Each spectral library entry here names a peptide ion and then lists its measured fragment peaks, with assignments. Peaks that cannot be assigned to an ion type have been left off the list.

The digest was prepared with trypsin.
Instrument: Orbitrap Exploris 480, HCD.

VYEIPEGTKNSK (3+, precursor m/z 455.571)
102.055, 79 [imm(E)]
129.102, 343 [y1-18]
130.086, 115 [y1-17]
136.076, 768 [imm(Y)]
147.113, 189 [y1]
235.144, 432 [a2]
263.140, 82 [b2]
421.726, 85 [y8-18^2]
430.727, 1000 [y8^2]
487.264, 143 [y9^2]
551.789, 37 [y10^2]
633.323, 65 [y11^2]
634.351, 200 [y6]
763.395, 93 [y7]
842.439, 46 [y8-18]
860.446, 673 [y8]
973.526, 64 [y9]
Confidence: 99%

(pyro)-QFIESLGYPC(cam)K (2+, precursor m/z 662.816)
101.071, 95 [imm(Q)]
102.055, 197 [imm(E)]
120.081, 244 [imm(F)]
129.102, 206 [y1-18]
130.087, 78 [y1-17]
136.076, 196 [imm(Y)]
147.112, 171 [y1]
307.142, 97 [y2]
344.196, 141 [a3]
372.191, 288 [b3]
404.197, 1000 [y3]
567.258, 159 [y4]
570.253, 138 [b5-18]
588.267, 59 [b5]
624.278, 381 [y5]
737.362, 160 [y6]
824.394, 337 [y7]
Confidence: 99%

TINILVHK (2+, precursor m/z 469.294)
110.071, 88 [imm(H)]
129.102, 272 [y1-18]
130.086, 111 [y1-17]
147.113, 195 [y1]
187.144, 1000 [a2]
197.128, 26 [b2-18]
215.139, 164 [b2]
266.160, 65 [y2-18]
284.171, 199 [y2]
329.182, 74 [b3]
341.219, 50 [int(INI)]
362.228, 33 [y6^2]
383.241, 64 [y3]
418.772, 28 [y7^2]
440.285, 24 [int(NILV)]
496.325, 98 [y4]
609.409, 74 [y5]
706.426, 42 [y6-17]
723.451, 542 [y6]
Confidence: 99%

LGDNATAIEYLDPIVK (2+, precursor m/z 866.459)
129.102, 118 [y1-18]
130.086, 71 [y1-17]
147.112, 145 [y1]
171.112, 82 [b2]
246.180, 177 [y2]
286.139, 112 [b3]
287.097, 73 [int(GDN)]
310.212, 224 [int(PIV)]
383.155, 63 [b4-17]
400.181, 118 [b4]
443.224, 84 [a5]
454.187, 154 [b5-17]
456.317, 1000 [y4]
471.215, 205 [b5]
554.251, 119 [b6-18]
555.241, 128 [b6-17]
571.344, 228 [y5]
625.289, 151 [b7-18]
626.278, 156 [b7-17]
643.302, 158 [b7]
684.431, 137 [y6]
739.361, 95 [b8-17]
756.386, 99 [b8]
847.492, 376 [y7]
857.450, 160 [p-18^2]
885.429, 65 [b9]
958.528, 68 [y8-18]
976.532, 746 [y8]
1089.617, 689 [y9]
1160.655, 709 [y10]
1261.701, 667 [y11]
1276.602, 63 [b12]
1332.737, 151 [y12]
Confidence: 99%